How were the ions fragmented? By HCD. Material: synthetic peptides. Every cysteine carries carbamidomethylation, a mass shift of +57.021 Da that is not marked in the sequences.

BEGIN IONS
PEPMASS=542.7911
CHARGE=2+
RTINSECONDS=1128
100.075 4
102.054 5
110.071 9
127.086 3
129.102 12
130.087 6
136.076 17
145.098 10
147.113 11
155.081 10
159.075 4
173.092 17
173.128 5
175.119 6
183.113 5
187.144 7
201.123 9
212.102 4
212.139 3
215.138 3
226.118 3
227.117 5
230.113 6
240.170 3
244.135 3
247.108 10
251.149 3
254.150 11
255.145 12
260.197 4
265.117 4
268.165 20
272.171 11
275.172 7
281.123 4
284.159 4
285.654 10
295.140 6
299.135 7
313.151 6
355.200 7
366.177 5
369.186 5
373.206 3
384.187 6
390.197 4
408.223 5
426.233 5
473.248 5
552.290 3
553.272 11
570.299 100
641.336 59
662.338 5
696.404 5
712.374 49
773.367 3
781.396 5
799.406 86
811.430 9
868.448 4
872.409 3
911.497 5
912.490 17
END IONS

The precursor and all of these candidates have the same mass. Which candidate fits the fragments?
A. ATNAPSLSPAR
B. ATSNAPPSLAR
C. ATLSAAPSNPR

C; ATLSAAPSNPR. Matched fragment ions of the b and y series: 4 for A, 4 for B and 11 for C.

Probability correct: 99%
Fragment ions:
| m/z | ion |
|---|---|
| 570.299 | y5 |
| 799.406 | y8 |
| 641.336 | y6 |
| 712.374 | y7 |
| 268.165 | b3-H2O |
| 912.490 | y9 |
| 173.092 | b2 |
| 255.145 | y2-NH3 |
| 272.171 | y2 |
| 553.272 | y5-NH3 |
| 285.654 | y5^2 |
| 155.081 | b2-H2O |
| 145.098 | a2 |
| 201.123 | internal-LS |
| 187.144 | internal-TL-CO |
| 299.135 | internal-PSN |
| 355.200 | b4-H2O |
| 175.119 | y1 |
| 230.113 | internal-SAA |
| 173.128 | internal-LS-CO |
| 781.396 | y8-H2O |
| 426.233 | b5-H2O |
| 183.113 | internal-LS-H2O |
| 369.186 | y3-NH3 |
| 473.248 | y4 |
| 159.075 | internal-SA |
| 281.123 | internal-PSN-H2O |
| 212.102 | internal-NP |
| 373.206 | b4 |
| 215.138 | internal-TL |
| 552.290 | y5-H2O |